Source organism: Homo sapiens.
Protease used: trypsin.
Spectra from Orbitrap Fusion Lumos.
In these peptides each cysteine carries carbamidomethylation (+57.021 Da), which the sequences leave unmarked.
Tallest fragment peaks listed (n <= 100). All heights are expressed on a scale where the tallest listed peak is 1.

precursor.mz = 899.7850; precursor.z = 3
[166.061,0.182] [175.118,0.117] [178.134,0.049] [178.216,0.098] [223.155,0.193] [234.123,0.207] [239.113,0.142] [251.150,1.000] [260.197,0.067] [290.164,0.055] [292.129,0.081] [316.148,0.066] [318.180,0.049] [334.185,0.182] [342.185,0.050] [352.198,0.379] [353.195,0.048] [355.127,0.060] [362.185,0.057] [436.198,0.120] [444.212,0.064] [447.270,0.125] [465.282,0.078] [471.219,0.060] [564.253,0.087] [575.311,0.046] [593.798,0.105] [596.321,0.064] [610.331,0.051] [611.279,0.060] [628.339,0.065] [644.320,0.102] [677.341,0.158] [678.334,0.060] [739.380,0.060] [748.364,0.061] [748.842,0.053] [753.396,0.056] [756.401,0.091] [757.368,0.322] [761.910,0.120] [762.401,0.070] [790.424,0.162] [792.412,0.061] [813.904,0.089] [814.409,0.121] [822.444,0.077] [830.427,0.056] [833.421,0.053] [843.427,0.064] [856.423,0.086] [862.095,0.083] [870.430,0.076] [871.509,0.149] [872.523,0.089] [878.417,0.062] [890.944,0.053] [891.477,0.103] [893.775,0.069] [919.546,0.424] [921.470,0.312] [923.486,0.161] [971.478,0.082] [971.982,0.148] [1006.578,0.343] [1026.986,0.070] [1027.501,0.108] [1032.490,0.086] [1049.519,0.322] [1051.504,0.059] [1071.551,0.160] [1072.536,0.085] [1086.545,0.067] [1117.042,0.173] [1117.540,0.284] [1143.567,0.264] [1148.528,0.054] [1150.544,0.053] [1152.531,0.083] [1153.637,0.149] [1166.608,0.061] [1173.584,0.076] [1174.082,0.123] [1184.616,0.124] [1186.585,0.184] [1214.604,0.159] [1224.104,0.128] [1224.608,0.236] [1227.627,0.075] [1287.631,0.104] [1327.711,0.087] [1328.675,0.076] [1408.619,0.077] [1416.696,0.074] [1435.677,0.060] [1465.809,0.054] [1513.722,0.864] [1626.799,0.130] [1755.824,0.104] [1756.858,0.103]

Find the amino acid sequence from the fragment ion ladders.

Precursor (3+) at m/z 899.7850: neutral mass 2696.333 Da.

y ions: C-terminus first, starting mass water plus a proton (19.018):
y1 175.118: +156.100 = R
y3 436.198: +261.080 = a mass that would fit C(+57.02) + T, or M(+15.99) + N
y4 564.253: +128.055 = Q
y5 677.341: +113.088 = L/I
y6 790.424: +113.083 = L/I
y7 921.470: +131.046 = M
y8 1049.519: +128.049 = Q
y9 1186.585: +137.066 = H
y10 1287.631: +101.046 = T
y12 1513.722: +226.091 = a mass that would fit E + P
y13 1626.799: +113.077 = L/I
y14 1755.824: +129.025 = E
Delta mass, final y ion to intact peptide (MH+): 941.52 = an open gap

b series read N-terminus first; origin at a proton (1.007):
b2 251.150: +250.143 = a mass that would fit H + L/I
b3 352.198: +101.048 = T
b4 465.282: +113.084 = L/I
b5 628.339: +163.057 = Y
b6 756.401: +128.062 = Q
b7 843.427: +87.026 = S
b9 1071.551: +228.124 = a mass that would fit D + L/I, or E + V
b10 1184.616: +113.065 = L/I

Given the precursor mass, the b ion at 843.427 and the y ion at 1755.824 break bonds that are 99.10 apart: V

These steps get as far as [gap 250.143]TLYQSVEL[gap 226.091]THQMLLQ[gap 261.080]R, leaving the gaps open. Read L as L or I.

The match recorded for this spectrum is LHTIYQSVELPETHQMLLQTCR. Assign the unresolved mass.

- LH: calculated 250.143, observed 250.143
- PE: calculated 226.095, observed 226.091
- TC(+57.02): calculated 261.078, observed 261.080
Whole peptide: calculated 2696.341 Da, measured 2696.333.

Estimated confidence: confident
What each peak is: 175.118 (y1), 223.155 (a2), 239.113 (internal HT), 251.150 (b2), 292.129 (internal YQ), 316.148 (internal SVE), 334.185 (b3-H2O), 352.198 (b3), 436.198 (y3), 447.270 (b4-H2O), 465.282 (b4), 564.253 (y4), 593.798 (y9++), 610.331 (b5-H2O), 628.339 (b5), 644.320 (y10++), 677.341 (y5), 739.380 (b6-NH3), 748.364 (y12-H2O++), 748.842 (y12-NH3++), 756.401 (b6), 757.368 (y12++), 790.424 (y6), 813.904 (y13++), 814.409 (y13++ isotope), 843.427 (b7), 862.095 (y21+++), 878.417 (y14++), 893.775 (precursor-H2O+++), 921.470 (y7), 971.478 (y16++), 971.982 (y16++ isotope), 1026.986 (y17-NH3++), 1032.490 (y8-NH3), 1049.519 (y8), 1071.551 (b9), 1117.042 (y18++), 1117.540 (y18++ isotope), 1166.608 (b10-H2O), 1173.584 (y19++), 1174.082 (y19++ isotope), 1184.616 (b10), 1186.585 (y9), 1224.104 (y20++), 1224.608 (y20++ isotope), 1287.631 (y10), 1416.696 (y11), 1513.722 (y12), 1626.799 (y13), 1755.824 (y14)